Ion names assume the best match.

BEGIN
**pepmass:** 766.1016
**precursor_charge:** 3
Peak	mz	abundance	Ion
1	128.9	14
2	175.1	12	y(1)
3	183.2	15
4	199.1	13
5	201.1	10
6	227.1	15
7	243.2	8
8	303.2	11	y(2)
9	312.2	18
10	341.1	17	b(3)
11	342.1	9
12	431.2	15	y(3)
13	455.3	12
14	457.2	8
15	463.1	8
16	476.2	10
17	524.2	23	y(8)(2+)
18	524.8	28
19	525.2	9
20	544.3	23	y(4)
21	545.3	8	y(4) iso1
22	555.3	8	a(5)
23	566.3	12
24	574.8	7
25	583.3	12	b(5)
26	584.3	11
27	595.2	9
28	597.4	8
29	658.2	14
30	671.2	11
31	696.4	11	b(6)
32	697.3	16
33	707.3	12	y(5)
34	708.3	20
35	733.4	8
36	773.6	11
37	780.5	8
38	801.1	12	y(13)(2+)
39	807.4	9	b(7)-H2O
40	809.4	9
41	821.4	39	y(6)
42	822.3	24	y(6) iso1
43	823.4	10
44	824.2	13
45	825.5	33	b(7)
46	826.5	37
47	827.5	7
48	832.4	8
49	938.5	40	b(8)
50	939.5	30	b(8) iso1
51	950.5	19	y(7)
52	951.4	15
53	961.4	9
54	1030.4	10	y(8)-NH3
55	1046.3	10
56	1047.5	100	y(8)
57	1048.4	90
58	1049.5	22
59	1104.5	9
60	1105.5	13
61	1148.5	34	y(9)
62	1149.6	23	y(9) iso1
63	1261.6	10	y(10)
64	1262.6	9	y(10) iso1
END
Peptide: KIVELLELPITPENYLQQR (very strong)
PTMs: none | Chemical formula: C105H174N26O31 | Bond coverage: 15 of 18

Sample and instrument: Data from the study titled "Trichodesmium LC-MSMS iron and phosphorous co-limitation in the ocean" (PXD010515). This one is from Trichodesmium erythraeum IMS101. Experimental condition: strain: IMS101. The proteins underwent trypsin digestion. Measured on Orbitrap Fusion. Expect fragment mass errors of up to 0.5 m/z.